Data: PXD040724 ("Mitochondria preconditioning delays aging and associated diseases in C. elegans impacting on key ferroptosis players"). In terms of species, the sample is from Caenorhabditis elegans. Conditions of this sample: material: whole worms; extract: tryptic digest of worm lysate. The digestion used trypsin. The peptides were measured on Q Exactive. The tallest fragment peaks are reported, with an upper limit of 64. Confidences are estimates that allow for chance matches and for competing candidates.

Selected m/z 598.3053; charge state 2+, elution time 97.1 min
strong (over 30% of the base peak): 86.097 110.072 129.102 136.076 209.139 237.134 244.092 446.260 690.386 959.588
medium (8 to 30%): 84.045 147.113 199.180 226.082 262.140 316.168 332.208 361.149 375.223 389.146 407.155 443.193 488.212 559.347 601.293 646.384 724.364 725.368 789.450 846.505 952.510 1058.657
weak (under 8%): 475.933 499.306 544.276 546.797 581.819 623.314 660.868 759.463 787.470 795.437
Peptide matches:
#1 ENYVMIAIDK, very high
Modified residues: none; Molecular formula: C53H86N12O17S; Backbone bonds with an ion: 8 of 9; From protein: ATP-dependent RNA helicase glh-1 (glh-1, P34689); Protein positions: 552-561; Organism: Caenorhabditis elegans; Neutral mass: 1194.596 Da; Order not fixed by the main ion series: E1-N2
Peak annotations: imm E-18 (84.045) | imm L/I (86.097) | y1-18 (129.102) | imm Y (136.076) | y1 (147.113) | b2-18 (226.082) | b2 (244.092) | y2 (262.140) | internal-MIA (316.168) | y3 (375.223) | b3-18 (389.146) | b3 (407.155) | y4 (446.260) | b4-18 (488.212) | y5 (559.347) | y6 (690.386) | y7 (789.450) | y8 (952.510)
Likely co-fragmented peptide: HVLSLSGLLTR (2+), giving b2 (237.134) | y6 (646.384) | y8 (846.505) | y9 (959.588) | y10 (1058.657)